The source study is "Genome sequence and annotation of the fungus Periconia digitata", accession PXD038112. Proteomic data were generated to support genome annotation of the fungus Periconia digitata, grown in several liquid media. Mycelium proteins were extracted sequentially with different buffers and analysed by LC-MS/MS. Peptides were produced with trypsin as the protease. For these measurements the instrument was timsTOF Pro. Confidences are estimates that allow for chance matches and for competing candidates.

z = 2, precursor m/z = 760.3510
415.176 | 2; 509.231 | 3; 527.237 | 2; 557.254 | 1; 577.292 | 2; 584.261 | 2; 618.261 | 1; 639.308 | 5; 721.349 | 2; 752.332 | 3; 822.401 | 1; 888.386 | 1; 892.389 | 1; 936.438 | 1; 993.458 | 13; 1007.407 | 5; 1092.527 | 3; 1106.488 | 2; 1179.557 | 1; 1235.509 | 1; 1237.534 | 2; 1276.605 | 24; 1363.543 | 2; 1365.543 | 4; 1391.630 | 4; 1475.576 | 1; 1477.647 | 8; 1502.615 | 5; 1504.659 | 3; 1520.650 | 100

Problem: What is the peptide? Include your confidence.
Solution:
* GADPSVGNTSGPADFK | 0.99

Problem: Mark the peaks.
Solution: 577.29 (y5); 721.35 (y7); 822.40 (y8); 936.44 (y9); 993.46 (y10); 1092.53 (y11); 1179.56 (y12); 1276.61 (y13); 1391.63 (y14); 527.24 (b6); 584.26 (b7); 509.23 (b6-18)

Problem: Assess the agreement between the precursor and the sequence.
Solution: Error in ppm: -5.0 (calculated m/z 760.3548).